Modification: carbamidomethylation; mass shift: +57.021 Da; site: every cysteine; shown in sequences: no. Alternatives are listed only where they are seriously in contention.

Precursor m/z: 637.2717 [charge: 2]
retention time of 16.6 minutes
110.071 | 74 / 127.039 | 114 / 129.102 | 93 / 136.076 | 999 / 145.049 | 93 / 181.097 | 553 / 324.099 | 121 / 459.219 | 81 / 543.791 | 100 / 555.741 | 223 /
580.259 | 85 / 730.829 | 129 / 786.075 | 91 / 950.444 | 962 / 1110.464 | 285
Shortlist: {"YCSEK[GG]ESEK": 0.70, "YCSEKESEK[GG]": 0.20}
Neutral mass: 1272.529 Da
Labelled peaks, assuming the first: 950.444: y(7)+ | 1110.464: y(8)+ | 555.741: y(8)++ | 324.099: b(2)+ | 129.102: y(1)-H2O+ | 459.219: internal SEK[GG] | 136.076: imm. Y

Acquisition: The material is from Mus musculus. Sample conditions: material: macrophages; treatment: interleukin-4; extract: K-ε-GG ubiquitin remnant peptide enrichment. Proteins were cut into peptides with trypsin. Spectra were recorded on Q Exactive using HCD fragmentation.